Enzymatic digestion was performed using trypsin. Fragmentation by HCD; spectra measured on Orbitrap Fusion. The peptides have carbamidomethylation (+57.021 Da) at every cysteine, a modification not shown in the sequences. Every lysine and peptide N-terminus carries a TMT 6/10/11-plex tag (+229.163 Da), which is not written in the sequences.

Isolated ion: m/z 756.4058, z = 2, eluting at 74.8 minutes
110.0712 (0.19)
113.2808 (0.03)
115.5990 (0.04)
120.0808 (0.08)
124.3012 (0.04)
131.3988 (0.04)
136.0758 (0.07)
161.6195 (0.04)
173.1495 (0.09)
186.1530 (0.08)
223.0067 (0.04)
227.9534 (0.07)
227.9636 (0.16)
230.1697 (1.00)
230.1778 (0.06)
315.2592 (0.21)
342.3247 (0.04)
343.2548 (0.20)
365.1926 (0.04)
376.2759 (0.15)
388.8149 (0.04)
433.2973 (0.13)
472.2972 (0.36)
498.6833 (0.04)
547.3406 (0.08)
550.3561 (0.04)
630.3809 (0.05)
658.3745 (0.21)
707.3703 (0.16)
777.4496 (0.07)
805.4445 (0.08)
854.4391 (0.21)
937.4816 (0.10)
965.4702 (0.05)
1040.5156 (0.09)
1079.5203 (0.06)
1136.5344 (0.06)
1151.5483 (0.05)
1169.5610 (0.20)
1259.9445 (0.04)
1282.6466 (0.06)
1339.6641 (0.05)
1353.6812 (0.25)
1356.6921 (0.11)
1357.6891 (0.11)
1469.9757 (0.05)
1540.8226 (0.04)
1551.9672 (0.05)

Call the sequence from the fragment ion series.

The neutral mass of the precursor (m/z 756.4058, 2+) is 1510.797 Da.

Start at 19.018 (water plus a proton) and follow the y series from the C-terminus:
y1 376.2759: +357.2581 = K(+229.16)
y2 433.2973: +57.0214 = G
y3 547.3406: +114.0433 = N
y4 707.3703: +160.0297 = C(+57.02)
y5 854.4391: +147.0688 = F
y6 1040.5156: +186.0765 = W
y7 1169.5610: +129.0454 = E
Subtract the last y ion from the whole peptide (MH+): 342.24 = L/I with the terminal +229.16

b-ion series, N-terminus onward, starting at 1.007 (a proton):
b1 343.2548: +342.2475 = L/I with the terminal +229.16
b2 472.2972: +129.0424 = E
b3 658.3745: +186.0773 = W
b4 805.4445: +147.0700 = F
b5 965.4702: +160.0257 = C(+57.02)
b6 1079.5203: +114.0501 = N
b7 1136.5344: +57.0141 = G
(MH+ - H2O) less the final b ion: 357.26 = K(+229.16)

The peptide IEWFCNGK is the match, with a theoretical mass of 1510.801 Da. The steps do not tell L from I, so the letters chosen there are not shown by the ladders.

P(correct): 99%
Identified fragments: [(376.28, "y1"), (433.30, "y2"), (547.34, "y3"), (707.37, "y4"), (854.44, "y5"), (1040.52, "y6"), (1169.56, "y7"), (343.25, "b1"), (472.30, "b2"), (658.37, "b3"), (805.44, "b4"), (965.47, "b5"), (1079.52, "b6"), (1136.53, "b7"), (1151.55, "y7-H2O"), (315.26, "a1"), (630.38, "a3"), (777.45, "a4"), (937.48, "a5"), (120.08, "F immonium"), (230.17, "intact tag")]